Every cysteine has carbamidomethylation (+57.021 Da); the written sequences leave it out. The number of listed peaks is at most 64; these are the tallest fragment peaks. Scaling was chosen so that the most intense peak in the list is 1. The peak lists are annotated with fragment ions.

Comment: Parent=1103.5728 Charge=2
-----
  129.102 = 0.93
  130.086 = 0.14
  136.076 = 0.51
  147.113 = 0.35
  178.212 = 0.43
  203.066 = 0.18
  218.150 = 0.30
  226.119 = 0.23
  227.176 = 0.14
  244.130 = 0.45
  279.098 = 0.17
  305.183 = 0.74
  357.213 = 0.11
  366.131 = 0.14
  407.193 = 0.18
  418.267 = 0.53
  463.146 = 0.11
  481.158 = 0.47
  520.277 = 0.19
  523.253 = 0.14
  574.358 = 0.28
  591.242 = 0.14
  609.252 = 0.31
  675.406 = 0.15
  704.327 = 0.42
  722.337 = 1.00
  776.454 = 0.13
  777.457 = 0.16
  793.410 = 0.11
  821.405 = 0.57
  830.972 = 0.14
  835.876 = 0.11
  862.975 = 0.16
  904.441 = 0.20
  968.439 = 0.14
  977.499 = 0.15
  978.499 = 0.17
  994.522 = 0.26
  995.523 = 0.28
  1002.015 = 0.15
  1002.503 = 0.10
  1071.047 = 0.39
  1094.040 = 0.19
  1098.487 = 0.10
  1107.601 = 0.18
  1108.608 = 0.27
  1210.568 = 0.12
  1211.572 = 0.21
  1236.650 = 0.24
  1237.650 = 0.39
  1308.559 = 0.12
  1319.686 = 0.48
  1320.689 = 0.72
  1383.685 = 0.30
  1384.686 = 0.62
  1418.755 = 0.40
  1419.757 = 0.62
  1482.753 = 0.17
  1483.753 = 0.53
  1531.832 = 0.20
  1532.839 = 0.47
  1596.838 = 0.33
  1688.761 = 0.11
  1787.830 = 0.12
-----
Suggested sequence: none found
Measured neutral mass: 2205.131 Da

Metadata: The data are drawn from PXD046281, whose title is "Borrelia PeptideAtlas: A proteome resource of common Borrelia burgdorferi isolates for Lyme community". Source species: Borreliella burgdorferi. Recorded for this sample: run type: fraction series; strain: B31-5A4; extract: total proteome, high pH reversed-phase fractionation; fraction: fraction 14.